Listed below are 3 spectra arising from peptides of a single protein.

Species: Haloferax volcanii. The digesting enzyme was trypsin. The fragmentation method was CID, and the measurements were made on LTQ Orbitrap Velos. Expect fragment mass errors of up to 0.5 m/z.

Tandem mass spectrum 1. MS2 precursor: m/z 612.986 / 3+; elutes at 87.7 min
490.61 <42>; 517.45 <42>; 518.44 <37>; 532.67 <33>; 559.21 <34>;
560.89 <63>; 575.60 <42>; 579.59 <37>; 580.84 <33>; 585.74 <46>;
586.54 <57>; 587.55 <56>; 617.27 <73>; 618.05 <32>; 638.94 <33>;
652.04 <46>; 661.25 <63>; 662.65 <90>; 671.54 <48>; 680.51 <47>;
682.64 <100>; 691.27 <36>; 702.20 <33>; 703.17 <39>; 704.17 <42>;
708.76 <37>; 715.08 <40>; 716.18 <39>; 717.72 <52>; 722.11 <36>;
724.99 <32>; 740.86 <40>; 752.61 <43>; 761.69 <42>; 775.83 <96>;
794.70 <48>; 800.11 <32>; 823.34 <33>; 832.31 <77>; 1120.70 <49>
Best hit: RYGILSAEDDISQTLR - 0.99
Labelled peaks: 517.45 y4 | 717.72 y6 | 490.61 b4 | 761.69 b7 | 1120.70 b10 | 560.89 b10 2+ | 661.25 b12 2+ | 724.99 b13 2+ | 775.83 b14 2+ | 832.31 b15 2+

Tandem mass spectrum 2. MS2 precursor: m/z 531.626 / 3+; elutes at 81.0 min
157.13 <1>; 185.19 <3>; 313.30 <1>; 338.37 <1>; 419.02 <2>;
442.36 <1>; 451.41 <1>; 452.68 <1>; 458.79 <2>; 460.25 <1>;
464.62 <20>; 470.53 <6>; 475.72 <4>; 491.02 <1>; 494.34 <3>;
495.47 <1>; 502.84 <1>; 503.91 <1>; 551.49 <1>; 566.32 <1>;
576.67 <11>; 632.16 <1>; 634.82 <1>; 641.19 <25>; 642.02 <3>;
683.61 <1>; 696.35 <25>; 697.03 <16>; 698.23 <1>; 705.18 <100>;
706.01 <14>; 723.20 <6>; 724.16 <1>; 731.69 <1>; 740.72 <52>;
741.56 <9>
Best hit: IAQESDLLSRYGLK - 0.99
Labelled peaks: 419.02 y7 2+ | 475.72 y8 2+ | 576.67 y10 2+ | 641.19 y11 2+ | 705.18 y12 2+ | 740.72 y13 2+ | 494.34 y13 3+ | 185.19 b2 | 696.35 y12-H2O 2+ or y12-NH3 2+

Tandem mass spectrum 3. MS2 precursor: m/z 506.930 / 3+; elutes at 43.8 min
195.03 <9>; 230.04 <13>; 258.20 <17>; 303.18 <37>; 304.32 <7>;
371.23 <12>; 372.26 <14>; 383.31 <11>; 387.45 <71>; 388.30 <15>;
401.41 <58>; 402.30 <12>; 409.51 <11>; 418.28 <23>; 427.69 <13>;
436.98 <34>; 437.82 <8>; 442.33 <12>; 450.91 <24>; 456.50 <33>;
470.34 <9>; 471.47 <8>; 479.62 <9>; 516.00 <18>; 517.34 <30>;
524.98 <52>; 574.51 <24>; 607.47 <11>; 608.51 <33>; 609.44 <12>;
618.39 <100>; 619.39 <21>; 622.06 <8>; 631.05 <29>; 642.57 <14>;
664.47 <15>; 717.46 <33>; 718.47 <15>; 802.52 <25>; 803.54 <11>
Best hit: [-17.0265]-QFIVHGHVTVDGAR - 0.99
Labelled peaks: 303.18 y3 | 418.28 y4 | 517.34 y5 | 618.39 y6 | 717.46 y7 | 427.69 y8 2+ | 456.50 y9 2+ | 524.98 y10 2+ | 574.51 y11 2+ | 631.05 y12 2+ | 470.34 y13 3+ | 372.26 b3 | 608.51 b5 | 802.52 b7 | 516.00 y10-H2O 2+ | 622.06 y12-H2O 2+ | 442.33 b8-H2O 2+ | 609.44 b5 isotope | 619.39 y6 isotope | 718.47 y7 isotope | 803.54 b7 isotope

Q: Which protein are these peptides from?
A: Small ribosomal subunit protein uS4 (rps4, A0A558G966).

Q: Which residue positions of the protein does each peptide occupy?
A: IAQESDLLSRYGLK (22-35), RYGILSAEDDISQTLR (81-96), QFIVHGHVTVDGAR (125-138).

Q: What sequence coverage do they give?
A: That is 44 of 175 residues, so 25%.